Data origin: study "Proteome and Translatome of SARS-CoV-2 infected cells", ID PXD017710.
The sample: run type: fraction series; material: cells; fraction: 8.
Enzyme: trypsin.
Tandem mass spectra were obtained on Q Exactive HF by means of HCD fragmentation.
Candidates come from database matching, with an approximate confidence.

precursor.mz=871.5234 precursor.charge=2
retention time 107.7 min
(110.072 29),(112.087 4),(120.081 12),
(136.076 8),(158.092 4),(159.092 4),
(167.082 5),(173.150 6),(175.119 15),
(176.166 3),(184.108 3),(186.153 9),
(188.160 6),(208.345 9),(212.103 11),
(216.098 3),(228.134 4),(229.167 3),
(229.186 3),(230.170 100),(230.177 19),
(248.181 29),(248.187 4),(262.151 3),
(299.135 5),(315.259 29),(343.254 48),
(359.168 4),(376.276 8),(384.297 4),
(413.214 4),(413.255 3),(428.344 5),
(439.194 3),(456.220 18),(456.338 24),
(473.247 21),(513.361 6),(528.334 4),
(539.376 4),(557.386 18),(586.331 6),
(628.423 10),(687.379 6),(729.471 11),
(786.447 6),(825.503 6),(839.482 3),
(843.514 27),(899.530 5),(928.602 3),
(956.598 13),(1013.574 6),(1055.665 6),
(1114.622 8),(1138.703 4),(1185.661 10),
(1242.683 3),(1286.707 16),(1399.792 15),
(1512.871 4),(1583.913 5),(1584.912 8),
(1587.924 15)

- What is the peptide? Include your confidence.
  (tmt)-LLTATNLVTLPNSR
Certainty: 99%
Runners-up: -

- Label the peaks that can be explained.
  112.087: immonium R-NH3 | 158.092: y1-NH3 | 175.119: y1 | 184.108: internal PN-CO | 212.103: internal PN | 216.098: internal TN | 228.134: internal NL | 230.170: intact tag | 262.151: y2 | 299.135: internal PNS | 315.259: a1 | 343.254: b1 | 359.168: y3-NH3 | 428.344: a2 | 456.220: y4-NH3 | 456.338: b2 | 473.247: y4 | 539.376: b3-H2O | 557.386: b3 | 586.331: y5 | 628.423: b4 | 687.379: y6 | 729.471: b5 | 786.447: y7 | 825.503: b6-H2O | 843.514: b6 | 899.530: y8 | 928.602: a7 | 956.598: b7 | 1013.574: y9 | 1055.665: b8 | 1114.622: y10 | 1138.703: b9-H2O | 1185.661: y11 | 1286.707: y12 | 1399.792: y13

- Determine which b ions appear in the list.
  b1, b2, b3, b4, b5, b6, b7 and b8.

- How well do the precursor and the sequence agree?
  Calculated m/z: 871.5223; error: +1.2 ppm.

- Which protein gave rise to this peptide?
  E3 ubiquitin-protein ligase UBR5 (UBR5, O95071), residues 1258 to 1271.

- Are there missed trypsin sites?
  No, none.